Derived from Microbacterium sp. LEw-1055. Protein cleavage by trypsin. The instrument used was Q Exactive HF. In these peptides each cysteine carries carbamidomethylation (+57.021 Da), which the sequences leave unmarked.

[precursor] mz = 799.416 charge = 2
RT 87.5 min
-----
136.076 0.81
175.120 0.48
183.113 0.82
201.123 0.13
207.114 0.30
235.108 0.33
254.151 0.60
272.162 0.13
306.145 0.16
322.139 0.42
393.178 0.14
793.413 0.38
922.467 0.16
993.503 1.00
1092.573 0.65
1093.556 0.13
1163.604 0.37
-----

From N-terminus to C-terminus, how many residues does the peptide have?
The peptide has 14 residues.

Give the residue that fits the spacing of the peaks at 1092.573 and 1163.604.
Observed difference: 71.031. Matching residue: alanine (A). Residue mass: 71.037.

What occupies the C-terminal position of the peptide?
Arginine, written R.

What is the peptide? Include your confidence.
LSAYAVAEEQTFLR
Posterior probability: 99%

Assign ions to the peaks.
Imm-Y 136.076; y1 175.120; b2-H2O 183.113; b2 201.123; AY-CO internal 207.114; AY internal 235.108; b3-H2O 254.151; b3 272.162; AYA internal 306.145; SAY internal 322.139; SAYA internal 393.178; y7 922.467; y8 993.503; y9 1092.573; y10 1163.604

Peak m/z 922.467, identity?
Ion y7 is the peak at m/z 922.467: the last 7 residues (EEQTFLR), charge 1+.

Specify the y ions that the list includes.
y1, y7, y8, y9 and y10.

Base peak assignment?
It is y8 at m/z 993.503: the last 8 residues (AEEQTFLR), charge 1+.

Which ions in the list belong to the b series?
b2 and b3.